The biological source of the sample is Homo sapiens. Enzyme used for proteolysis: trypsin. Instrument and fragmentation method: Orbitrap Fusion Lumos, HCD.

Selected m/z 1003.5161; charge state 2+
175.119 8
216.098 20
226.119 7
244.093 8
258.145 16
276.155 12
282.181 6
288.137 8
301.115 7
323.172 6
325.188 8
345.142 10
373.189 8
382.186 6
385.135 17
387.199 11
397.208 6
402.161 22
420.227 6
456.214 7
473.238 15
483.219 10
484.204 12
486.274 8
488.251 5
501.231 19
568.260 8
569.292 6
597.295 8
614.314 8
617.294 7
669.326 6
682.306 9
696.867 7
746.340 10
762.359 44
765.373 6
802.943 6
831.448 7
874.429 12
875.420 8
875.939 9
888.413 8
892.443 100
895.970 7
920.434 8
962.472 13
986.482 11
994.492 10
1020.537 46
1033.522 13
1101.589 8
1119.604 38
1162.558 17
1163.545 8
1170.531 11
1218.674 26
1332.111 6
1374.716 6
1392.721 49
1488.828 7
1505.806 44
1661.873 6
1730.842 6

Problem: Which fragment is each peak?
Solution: 276.16 is y2 +EK; 568.26 is y4 +YE; 682.31 is y5 +N; 892.44 is y7 +PL; 1020.54 is y8 +K; 1119.60 is y9 +V; 1218.67 is y10 +V; 1392.72 is y11 +C(+71.04); 696.87 is y11^2; 1505.81 is y12 +L; 802.94 is y13^2 +V; 831.45 is y14^2 +G; 895.97 is y15^2 +E; 216.10 is b2 +TN; 345.14 is b3 +E; 402.16 is b4 +G; 501.23 is b5 +V; 614.31 is b6 +L; 258.15 is y2-H2O; 874.43 is y7-H2O; 875.42 is y7-NH3; 1101.59 is y9-H2O; 1374.72 is y11-H2O; 385.14 is b4-NH3; 483.22 is b5-H2O; 484.20 is b5-NH3; 597.30 is b6-NH3; 473.24 is a5; 244.09 is internal NE; 288.14 is internal LC(+71.04); 301.12 is internal NEG; 325.19 is internal PLN; 373.19 is internal C(+71.04)VV; 486.27 is internal VLC(+71.04)V; 488.25 is internal PLNY; 617.29 is internal PLNYE; 746.34 is internal PLNYEE

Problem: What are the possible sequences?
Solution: TNEGVLC(+71.04)VVKPLNYEEK
Match confidence: high, 90%

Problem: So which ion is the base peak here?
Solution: It is y7 at m/z 892.443: the last 7 residues (PLNYEEK), charge 1+.